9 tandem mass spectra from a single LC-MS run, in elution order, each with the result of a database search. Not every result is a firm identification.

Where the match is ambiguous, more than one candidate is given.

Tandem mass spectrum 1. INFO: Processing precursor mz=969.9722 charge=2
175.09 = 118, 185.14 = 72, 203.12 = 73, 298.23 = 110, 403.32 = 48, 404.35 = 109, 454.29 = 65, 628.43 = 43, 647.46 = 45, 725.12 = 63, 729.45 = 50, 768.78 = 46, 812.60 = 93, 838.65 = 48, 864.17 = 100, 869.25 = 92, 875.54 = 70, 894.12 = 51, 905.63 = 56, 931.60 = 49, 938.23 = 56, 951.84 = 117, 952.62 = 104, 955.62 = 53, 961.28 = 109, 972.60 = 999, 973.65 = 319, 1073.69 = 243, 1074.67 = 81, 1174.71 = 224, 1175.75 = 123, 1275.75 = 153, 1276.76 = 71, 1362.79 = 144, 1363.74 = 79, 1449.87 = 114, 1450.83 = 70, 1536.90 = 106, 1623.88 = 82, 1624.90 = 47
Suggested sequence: TTLSSSSTTTPGGNQDTKR, 0.99
Molecular formula: C76H131N25O34
Mass error: +0.4 ppm
Order taken from the database: G12-N14, Q15-D16, T17-R19
Assignments:
175.09 = 118 <y1 or a2>, 185.14 = 72 <b2-H2O>, 203.12 = 73 <b2>, 298.23 = 110 <b3-H2O>, 403.32 = 48 <b4>, 404.35 = 109 <y3>, 454.29 = 65 <unknown>, 628.43 = 43 <unknown>, 647.46 = 45 <y5>, 725.12 = 63 <unknown>, 729.45 = 50 <unknown>, 768.78 = 46 <unknown>, 812.60 = 93 <y16^2>, 838.65 = 48 <a9>, 864.17 = 100 <unknown>, 869.25 = 92 <y17^2>, 875.54 = 70 <y8>, 894.12 = 51 <unknown>, 905.63 = 56 <unknown>, 931.60 = 49 <unknown>, 938.23 = 56 <unknown>, 951.84 = 117 <unknown>, 952.62 = 104 <unknown>, 955.62 = 53 <y9-NH3>, 961.28 = 109 <precursor-H2O^2>, 972.60 = 999 <y9>, 973.65 = 319 <y9 iso1>, 1073.69 = 243 <y10>, 1074.67 = 81 <y10 iso1>, 1174.71 = 224 <y11>, 1175.75 = 123 <y11 iso1>, 1275.75 = 153 <y12>, 1276.76 = 71 <y12 iso1>, 1362.79 = 144 <y13>, 1363.74 = 79 <y13 iso1>, 1449.87 = 114 <y14>, 1450.83 = 70 <y14 iso1>, 1536.90 = 106 <y15>, 1623.88 = 82 <y16>, 1624.90 = 47 <y16 iso1>

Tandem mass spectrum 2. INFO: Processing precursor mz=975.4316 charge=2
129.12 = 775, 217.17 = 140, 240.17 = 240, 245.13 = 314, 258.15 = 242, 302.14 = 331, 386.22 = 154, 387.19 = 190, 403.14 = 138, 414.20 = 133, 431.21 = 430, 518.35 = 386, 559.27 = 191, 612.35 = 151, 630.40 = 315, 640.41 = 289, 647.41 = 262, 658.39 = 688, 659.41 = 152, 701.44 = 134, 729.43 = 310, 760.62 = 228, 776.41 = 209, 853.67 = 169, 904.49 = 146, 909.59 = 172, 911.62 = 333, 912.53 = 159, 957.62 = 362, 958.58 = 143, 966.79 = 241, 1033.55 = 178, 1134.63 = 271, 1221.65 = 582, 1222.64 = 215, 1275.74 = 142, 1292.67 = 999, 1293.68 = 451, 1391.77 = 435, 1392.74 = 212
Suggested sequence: DEGEKVASTEQEENQEK, 0.99
Molecular formula: C77H124N22O37
Mass error: -0.6 ppm
Order taken from the database: D1-E2, N14-K17
Assignments:
129.12 = 775 <y1-H2O>, 217.17 = 140 <a2>, 240.17 = 240 <unknown>, 245.13 = 314 <b2>, 258.15 = 242 <y2-H2O>, 302.14 = 331 <b3>, 386.22 = 154 <y3-H2O>, 387.19 = 190 <y3-NH3>, 403.14 = 138 <a4>, 414.20 = 133 <b4-NH3>, 431.21 = 430 <b4>, 518.35 = 386 <y4>, 559.27 = 191 <b5>, 612.35 = 151 <unknown>, 630.40 = 315 <a6 or y5-NH3>, 640.41 = 289 <b6-H2O>, 647.41 = 262 <y5>, 658.39 = 688 <b6>, 659.41 = 152 <b6 iso1>, 701.44 = 134 <a7>, 729.43 = 310 <b7>, 760.62 = 228 <y13^2>, 776.41 = 209 <y6>, 853.67 = 169 <y15^2>, 904.49 = 146 <y7>, 909.59 = 172 <unknown>, 911.62 = 333 <unknown>, 912.53 = 159 <unknown>, 957.62 = 362 <unknown>, 958.58 = 143 <unknown>, 966.79 = 241 <precursor-H2O^2>, 1033.55 = 178 <y8>, 1134.63 = 271 <y9>, 1221.65 = 582 <y10>, 1222.64 = 215 <y10 iso1>, 1275.74 = 142 <unknown>, 1292.67 = 999 <y11>, 1293.68 = 451 <y11 iso1>, 1391.77 = 435 <y12>, 1392.74 = 212 <y12 iso1>

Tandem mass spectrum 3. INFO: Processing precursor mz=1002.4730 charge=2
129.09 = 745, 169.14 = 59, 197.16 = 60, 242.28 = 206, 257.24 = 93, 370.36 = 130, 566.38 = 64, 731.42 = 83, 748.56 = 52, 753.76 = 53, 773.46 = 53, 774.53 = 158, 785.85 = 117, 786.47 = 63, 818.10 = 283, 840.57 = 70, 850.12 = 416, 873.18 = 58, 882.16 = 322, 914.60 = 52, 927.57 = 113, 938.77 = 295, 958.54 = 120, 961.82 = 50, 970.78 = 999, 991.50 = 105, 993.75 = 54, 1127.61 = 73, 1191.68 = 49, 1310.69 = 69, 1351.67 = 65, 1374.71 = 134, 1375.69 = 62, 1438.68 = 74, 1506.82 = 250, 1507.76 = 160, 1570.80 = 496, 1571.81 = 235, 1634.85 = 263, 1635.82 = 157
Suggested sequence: LKKPVSC[Carbamidomethyl]SISSC[Carbamidomethyl]M[Oxidation]TM[Oxidation]SR, 0.90
Molecular formula: C79H142N24O28S4
Mass error: +0.3 ppm
Order taken from the database: L1-K2, P4-V5, S8-I9, S10-R17
Assignments:
129.09 = 745 <unknown>, 169.14 = 59 <unknown>, 197.16 = 60 <unknown>, 242.28 = 206 <b2>, 257.24 = 93 <unknown>, 370.36 = 130 <b3>, 566.38 = 64 <b5>, 731.42 = 83 <unknown>, 748.56 = 52 <unknown>, 753.76 = 53 <unknown>, 773.46 = 53 <unknown>, 774.53 = 158 <unknown>, 785.85 = 117 <unknown>, 786.47 = 63 <unknown>, 818.10 = 283 <y14^2>, 840.57 = 70 <unknown>, 850.12 = 416 <unknown>, 873.18 = 58 <y15-H2O^2>, 882.16 = 322 <y15^2>, 914.60 = 52 <unknown>, 927.57 = 113 <unknown>, 938.77 = 295 <unknown>, 958.54 = 120 <unknown>, 961.82 = 50 <unknown>, 970.78 = 999 <unknown>, 991.50 = 105 <y8>, 993.75 = 54 <precursor-H2O^2>, 1127.61 = 73 <unknown>, 1191.68 = 49 <y10>, 1310.69 = 69 <unknown>, 1351.67 = 65 <y11>, 1374.71 = 134 <unknown>, 1375.69 = 62 <unknown>, 1438.68 = 74 <y12>, 1506.82 = 250 <unknown>, 1507.76 = 160 <unknown>, 1570.80 = 496 <unknown>, 1571.81 = 235 <unknown>, 1634.85 = 263 <y14>, 1635.82 = 157 <y14 iso1>

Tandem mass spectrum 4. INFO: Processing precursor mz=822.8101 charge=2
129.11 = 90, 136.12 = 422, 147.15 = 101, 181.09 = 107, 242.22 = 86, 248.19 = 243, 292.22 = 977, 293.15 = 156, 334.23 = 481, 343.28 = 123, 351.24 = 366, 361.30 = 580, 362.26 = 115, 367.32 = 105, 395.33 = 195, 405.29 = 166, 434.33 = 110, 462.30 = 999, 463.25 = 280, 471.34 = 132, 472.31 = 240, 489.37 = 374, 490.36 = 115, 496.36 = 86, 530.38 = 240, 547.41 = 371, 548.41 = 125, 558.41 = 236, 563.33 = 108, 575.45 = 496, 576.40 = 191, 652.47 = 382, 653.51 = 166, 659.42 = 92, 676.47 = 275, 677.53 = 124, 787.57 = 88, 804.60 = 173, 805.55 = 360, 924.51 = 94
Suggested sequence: AGADM[Oxidation]VC[Carbamidomethyl]PSDMM[Oxidation]DGR, 0.45 / AGADM[Oxidation]VC[Carbamidomethyl]PSDM[Oxidation]MDGR, 0.45
Assignments (first sequence):
129.11 = 90 <b2>, 136.12 = 422 <unknown>, 147.15 = 101 <unknown>, 181.09 = 107 <unknown>, 242.22 = 86 <unknown>, 248.19 = 243 <unknown>, 292.22 = 977 <unknown>, 293.15 = 156 <unknown>, 334.23 = 481 <unknown>, 343.28 = 123 <unknown>, 351.24 = 366 <unknown>, 361.30 = 580 <unknown>, 362.26 = 115 <unknown>, 367.32 = 105 <unknown>, 395.33 = 195 <unknown>, 405.29 = 166 <unknown>, 434.33 = 110 <unknown>, 462.30 = 999 <b5>, 463.25 = 280 <b5 iso1>, 471.34 = 132 <unknown>, 472.31 = 240 <unknown>, 489.37 = 374 <unknown>, 490.36 = 115 <unknown>, 496.36 = 86 <unknown>, 530.38 = 240 <unknown>, 547.41 = 371 <unknown>, 548.41 = 125 <unknown>, 558.41 = 236 <unknown>, 563.33 = 108 <unknown>, 575.45 = 496 <unknown>, 576.40 = 191 <unknown>, 652.47 = 382 <unknown>, 653.51 = 166 <unknown>, 659.42 = 92 <unknown>, 676.47 = 275 <unknown>, 677.53 = 124 <unknown>, 787.57 = 88 <y14^2>, 804.60 = 173 <unknown>, 805.55 = 360 <unknown>, 924.51 = 94 <y8>

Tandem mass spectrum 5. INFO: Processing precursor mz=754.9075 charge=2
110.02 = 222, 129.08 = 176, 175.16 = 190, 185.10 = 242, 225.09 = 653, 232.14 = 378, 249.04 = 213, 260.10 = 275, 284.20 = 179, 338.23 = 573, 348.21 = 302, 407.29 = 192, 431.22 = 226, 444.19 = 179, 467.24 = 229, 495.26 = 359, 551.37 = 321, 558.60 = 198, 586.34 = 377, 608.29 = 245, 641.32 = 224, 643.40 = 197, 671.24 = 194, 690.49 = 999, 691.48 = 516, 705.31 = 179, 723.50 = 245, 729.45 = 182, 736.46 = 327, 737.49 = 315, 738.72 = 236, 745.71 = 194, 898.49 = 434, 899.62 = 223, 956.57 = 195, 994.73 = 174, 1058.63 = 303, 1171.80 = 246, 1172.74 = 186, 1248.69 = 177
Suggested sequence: SHILC[Carbamidomethyl]PSKPVGWK, 0.90
Molecular formula: C69H109N19O17S
Mass error: +2.3 ppm
Order taken from the database: S1-H2, P6-K8, P9-K13
Assignments:
110.02 = 222 <imm H>, 129.08 = 176 <y1-H2O>, 175.16 = 190 <unknown>, 185.10 = 242 <unknown>, 225.09 = 653 <b2>, 232.14 = 378 <unknown>, 249.04 = 213 <unknown>, 260.10 = 275 <unknown>, 284.20 = 179 <unknown>, 338.23 = 573 <b3>, 348.21 = 302 <unknown>, 407.29 = 192 <unknown>, 431.22 = 226 <unknown>, 444.19 = 179 <unknown>, 467.24 = 229 <unknown>, 495.26 = 359 <unknown>, 551.37 = 321 <unknown>, 558.60 = 198 <unknown>, 586.34 = 377 <y5>, 608.29 = 245 <unknown>, 641.32 = 224 <unknown>, 643.40 = 197 <unknown>, 671.24 = 194 <unknown>, 690.49 = 999 <unknown>, 691.48 = 516 <unknown>, 705.31 = 179 <unknown>, 723.50 = 245 <unknown>, 729.45 = 182 <unknown>, 736.46 = 327 <unknown>, 737.49 = 315 <unknown>, 738.72 = 236 <unknown>, 745.71 = 194 <precursor-H2O^2>, 898.49 = 434 <y8>, 899.62 = 223 <y8 iso1>, 956.57 = 195 <unknown>, 994.73 = 174 <unknown>, 1058.63 = 303 <y9>, 1171.80 = 246 <y10>, 1172.74 = 186 <y10 iso1>, 1248.69 = 177 <unknown>

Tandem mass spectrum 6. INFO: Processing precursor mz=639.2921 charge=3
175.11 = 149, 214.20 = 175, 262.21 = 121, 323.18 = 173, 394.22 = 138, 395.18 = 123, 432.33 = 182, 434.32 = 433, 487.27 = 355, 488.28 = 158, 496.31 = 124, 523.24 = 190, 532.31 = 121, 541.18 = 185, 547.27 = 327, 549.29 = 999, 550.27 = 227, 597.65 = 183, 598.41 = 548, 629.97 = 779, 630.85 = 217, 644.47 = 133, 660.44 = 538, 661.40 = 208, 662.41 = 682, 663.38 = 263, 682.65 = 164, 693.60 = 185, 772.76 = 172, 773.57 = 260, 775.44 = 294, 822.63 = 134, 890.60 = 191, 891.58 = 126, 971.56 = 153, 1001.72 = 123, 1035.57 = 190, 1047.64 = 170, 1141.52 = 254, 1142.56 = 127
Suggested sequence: EGPGAEADGNQDLLDTASR, 0.90
Molecular formula: C76H122N24O34
Mass error: -0.6 ppm
Order taken from the database: E1-E6, A7-Q11, T16-A17
Assignments:
175.11 = 149 <y1>, 214.20 = 175 <unknown>, 262.21 = 121 <y2>, 323.18 = 173 <b4-H2O>, 394.22 = 138 <b5-H2O>, 395.18 = 123 <unknown>, 432.33 = 182 <unknown>, 434.32 = 433 <y4>, 487.27 = 355 <unknown>, 488.28 = 158 <unknown>, 496.31 = 124 <unknown>, 523.24 = 190 <b6-H2O>, 532.31 = 121 <y5-NH3>, 541.18 = 185 <b6>, 547.27 = 327 <unknown>, 549.29 = 999 <y5>, 550.27 = 227 <y5 iso1>, 597.65 = 183 <unknown>, 598.41 = 548 <unknown>, 629.97 = 779 <unknown>, 630.85 = 217 <unknown>, 644.47 = 133 <unknown>, 660.44 = 538 <unknown>, 661.40 = 208 <unknown>, 662.41 = 682 <y6>, 663.38 = 263 <y6 iso1>, 682.65 = 164 <unknown>, 693.60 = 185 <unknown>, 772.76 = 172 <unknown>, 773.57 = 260 <unknown>, 775.44 = 294 <y7>, 822.63 = 134 <unknown>, 890.60 = 191 <y8>, 891.58 = 126 <y8 iso1>, 971.56 = 153 <unknown>, 1001.72 = 123 <unknown>, 1035.57 = 190 <unknown>, 1047.64 = 170 <unknown>, 1141.52 = 254 <b12>, 1142.56 = 127 <b12 iso1>

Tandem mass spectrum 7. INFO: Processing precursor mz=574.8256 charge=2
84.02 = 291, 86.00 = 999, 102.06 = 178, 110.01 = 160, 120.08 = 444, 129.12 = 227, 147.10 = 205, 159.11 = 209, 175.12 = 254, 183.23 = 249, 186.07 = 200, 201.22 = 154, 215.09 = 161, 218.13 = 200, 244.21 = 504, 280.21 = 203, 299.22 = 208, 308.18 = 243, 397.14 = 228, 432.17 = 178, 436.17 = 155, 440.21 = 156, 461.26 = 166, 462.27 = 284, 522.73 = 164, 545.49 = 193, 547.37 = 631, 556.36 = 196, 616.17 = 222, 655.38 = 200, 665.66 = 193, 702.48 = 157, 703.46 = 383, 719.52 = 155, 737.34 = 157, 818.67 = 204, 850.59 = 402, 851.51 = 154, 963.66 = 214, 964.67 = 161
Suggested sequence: NALFSALGLSR, 0.99
Molecular formula: C51H85N15O15
Mass error: +1.5 ppm
Order taken from the database: N1-A2, G8-S10
Assignments:
84.02 = 291 <unknown>, 86.00 = 999 <imm L/I>, 102.06 = 178 <unknown>, 110.01 = 160 <unknown>, 120.08 = 444 <imm F>, 129.12 = 227 <unknown>, 147.10 = 205 <unknown>, 159.11 = 209 <unknown>, 175.12 = 254 <y1>, 183.23 = 249 <unknown>, 186.07 = 200 <b2>, 201.22 = 154 <unknown>, 215.09 = 161 <unknown>, 218.13 = 200 <unknown>, 244.21 = 504 <y2-H2O>, 280.21 = 203 <unknown>, 299.22 = 208 <b3>, 308.18 = 243 <unknown>, 397.14 = 228 <unknown>, 432.17 = 178 <y4>, 436.17 = 155 <unknown>, 440.21 = 156 <unknown>, 461.26 = 166 <unknown>, 462.27 = 284 <unknown>, 522.73 = 164 <unknown>, 545.49 = 193 <y5>, 547.37 = 631 <unknown>, 556.36 = 196 <unknown>, 616.17 = 222 <y6>, 655.38 = 200 <unknown>, 665.66 = 193 <unknown>, 702.48 = 157 <unknown>, 703.46 = 383 <y7>, 719.52 = 155 <unknown>, 737.34 = 157 <unknown>, 818.67 = 204 <unknown>, 850.59 = 402 <y8>, 851.51 = 154 <y8 iso1>, 963.66 = 214 <y9>, 964.67 = 161 <y9 iso1>

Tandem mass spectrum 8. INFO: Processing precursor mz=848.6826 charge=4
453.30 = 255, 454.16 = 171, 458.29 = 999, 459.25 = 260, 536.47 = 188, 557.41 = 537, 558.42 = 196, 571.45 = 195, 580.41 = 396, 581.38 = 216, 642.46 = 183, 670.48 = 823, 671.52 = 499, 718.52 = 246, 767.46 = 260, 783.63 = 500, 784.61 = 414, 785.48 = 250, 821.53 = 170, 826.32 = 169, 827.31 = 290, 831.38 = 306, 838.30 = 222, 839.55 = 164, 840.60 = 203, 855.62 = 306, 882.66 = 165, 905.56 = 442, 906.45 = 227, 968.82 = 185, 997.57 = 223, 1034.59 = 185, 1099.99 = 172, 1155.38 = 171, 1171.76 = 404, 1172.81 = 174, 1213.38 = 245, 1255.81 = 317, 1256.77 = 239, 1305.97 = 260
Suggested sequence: GLAQSGQAAALDSSAENLATHAENSDVLLVPSVR, 0.90
Molecular formula: C142H235N43O53
Mass error: -0.1 ppm
Order taken from the database: G1-Q7, L11-D12, S13-D26, P31-R34
Assignments:
453.30 = 255 <unknown>, 454.16 = 171 <unknown>, 458.29 = 999 <y4>, 459.25 = 260 <y4 iso1>, 536.47 = 188 <unknown>, 557.41 = 537 <y5>, 558.42 = 196 <y5 iso1>, 571.45 = 195 <unknown>, 580.41 = 396 <unknown>, 581.38 = 216 <unknown>, 642.46 = 183 <b7>, 670.48 = 823 <y6>, 671.52 = 499 <unknown>, 718.52 = 246 <unknown>, 767.46 = 260 <b9-NH3>, 783.63 = 500 <y7>, 784.61 = 414 <unknown>, 785.48 = 250 <unknown>, 821.53 = 170 <unknown>, 826.32 = 169 <unknown>, 827.31 = 290 <unknown>, 831.38 = 306 <unknown>, 838.30 = 222 <unknown>, 839.55 = 164 <unknown>, 840.60 = 203 <unknown>, 855.62 = 306 <b10>, 882.66 = 165 <y8>, 905.56 = 442 <unknown>, 906.45 = 227 <unknown>, 968.82 = 185 <unknown>, 997.57 = 223 <y9 or b21^2>, 1034.59 = 185 <unknown>, 1099.99 = 172 <unknown>, 1155.38 = 171 <y22^2>, 1171.76 = 404 <unknown>, 1172.81 = 174 <unknown>, 1213.38 = 245 <unknown>, 1255.81 = 317 <b26^2>, 1256.77 = 239 <unknown>, 1305.97 = 260 <unknown>

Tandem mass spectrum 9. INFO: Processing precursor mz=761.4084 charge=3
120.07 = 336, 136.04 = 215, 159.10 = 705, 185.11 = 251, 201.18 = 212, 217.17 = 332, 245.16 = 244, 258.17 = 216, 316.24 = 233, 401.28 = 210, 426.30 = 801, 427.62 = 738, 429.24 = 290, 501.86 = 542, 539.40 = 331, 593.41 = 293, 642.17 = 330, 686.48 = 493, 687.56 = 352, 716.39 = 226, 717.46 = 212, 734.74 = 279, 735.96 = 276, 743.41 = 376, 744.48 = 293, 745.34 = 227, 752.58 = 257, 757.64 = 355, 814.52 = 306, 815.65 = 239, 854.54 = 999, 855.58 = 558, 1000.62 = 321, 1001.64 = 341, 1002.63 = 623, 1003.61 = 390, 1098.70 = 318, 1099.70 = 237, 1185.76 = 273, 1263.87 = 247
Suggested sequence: EKGDSLLAWPSPFPAFLPPGR, 0.90
Molecular formula: C109H160N26O28
Mass error: +6.1 ppm
Order taken from the database: E1-K2, G3-L7, P18-R21
Assignments:
120.07 = 336 <imm F>, 136.04 = 215 <unknown>, 159.10 = 705 <imm W>, 185.11 = 251 <unknown>, 201.18 = 212 <unknown>, 217.17 = 332 <unknown>, 245.16 = 244 <unknown>, 258.17 = 216 <b2>, 316.24 = 233 <unknown>, 401.28 = 210 <unknown>, 426.30 = 801 <y4>, 427.62 = 738 <unknown>, 429.24 = 290 <unknown>, 501.86 = 542 <unknown>, 539.40 = 331 <y5>, 593.41 = 293 <unknown>, 642.17 = 330 <y12^2>, 686.48 = 493 <y6>, 687.56 = 352 <unknown>, 716.39 = 226 <unknown>, 717.46 = 212 <unknown>, 734.74 = 279 <y13^2>, 735.96 = 276 <unknown>, 743.41 = 376 <b7>, 744.48 = 293 <unknown>, 745.34 = 227 <unknown>, 752.58 = 257 <unknown>, 757.64 = 355 <y7>, 814.52 = 306 <b8>, 815.65 = 239 <unknown>, 854.54 = 999 <y8>, 855.58 = 558 <y8 iso1>, 1000.62 = 321 <b9>, 1001.64 = 341 <y9>, 1002.63 = 623 <unknown>, 1003.61 = 390 <unknown>, 1098.70 = 318 <y10>, 1099.70 = 237 <y10 iso1>, 1185.76 = 273 <y11>, 1263.87 = 247 <unknown>

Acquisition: The analysed material came from Toxoplasma gondii. enzyme=trypsin. Instrument = Orbitrap Eclipse. Fragment m/z values are accurate only to about 0.5.